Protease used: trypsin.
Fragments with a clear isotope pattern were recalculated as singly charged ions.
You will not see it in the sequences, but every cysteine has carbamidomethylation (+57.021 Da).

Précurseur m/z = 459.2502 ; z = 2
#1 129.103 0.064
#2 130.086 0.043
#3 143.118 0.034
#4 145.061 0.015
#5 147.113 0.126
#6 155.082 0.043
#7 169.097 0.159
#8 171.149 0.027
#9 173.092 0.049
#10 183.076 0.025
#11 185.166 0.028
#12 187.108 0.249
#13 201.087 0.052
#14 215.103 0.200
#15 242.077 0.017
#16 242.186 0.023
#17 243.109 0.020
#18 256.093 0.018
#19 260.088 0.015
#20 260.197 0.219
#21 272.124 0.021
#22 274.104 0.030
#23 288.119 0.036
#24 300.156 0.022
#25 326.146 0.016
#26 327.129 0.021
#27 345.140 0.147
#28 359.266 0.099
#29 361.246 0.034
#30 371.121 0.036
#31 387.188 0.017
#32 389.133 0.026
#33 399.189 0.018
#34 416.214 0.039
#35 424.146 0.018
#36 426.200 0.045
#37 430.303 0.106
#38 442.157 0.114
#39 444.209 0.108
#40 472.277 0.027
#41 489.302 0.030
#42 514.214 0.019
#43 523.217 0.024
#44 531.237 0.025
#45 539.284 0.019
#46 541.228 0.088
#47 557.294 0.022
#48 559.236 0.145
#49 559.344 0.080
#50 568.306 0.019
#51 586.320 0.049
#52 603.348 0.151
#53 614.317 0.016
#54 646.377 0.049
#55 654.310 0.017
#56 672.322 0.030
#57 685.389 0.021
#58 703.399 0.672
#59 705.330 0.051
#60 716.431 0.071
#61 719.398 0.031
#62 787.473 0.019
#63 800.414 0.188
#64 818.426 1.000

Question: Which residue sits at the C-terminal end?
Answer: K = lysine.

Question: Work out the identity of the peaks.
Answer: 147.113 y1 +K, 260.197 y2 +L, 359.266 y3 +V, 430.303 y4 +A, 559.344 y5 +E, 646.377 y6 +S, 703.399 y7 +G, 818.426 y8 +D, 215.103 b2 +VD, 272.124 b3 +G, 559.236 b6 +SEA, 129.103 y1-H2O, 130.086 y1-NH3, 242.186 y2-H2O, 685.389 y7-H2O, 800.414 y8-H2O, 541.228 b6-H2O, 187.108 a2, 145.061 int(GS), 173.092 int(EA-CO), 183.076 int(EA-H2O), 201.087 int(EA), 242.077 int(DGS-H2O), 256.093 int(GSE-H2O), 260.088 int(DGS), 274.104 int(GSE), 288.119 int(SEA), 300.156 int(EAV), 345.140 int(GSEA), 387.188 int(SEAV), 389.133 int(DGSE)

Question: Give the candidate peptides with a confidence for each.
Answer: VDGSEAVLK [0.99]

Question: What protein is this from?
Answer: Hemolin (LOC118275568, A0A9R0DWQ6, Spodoptera frugiperda), residues 438 to 446; it is shared, with other genes numbering 2.

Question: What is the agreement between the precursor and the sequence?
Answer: The calculated value is m/z 459.2506, and the resulting error is -0.8 ppm.

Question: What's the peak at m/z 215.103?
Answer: m/z 215.103 is b2: the first 2 residues (VD), charge 1+.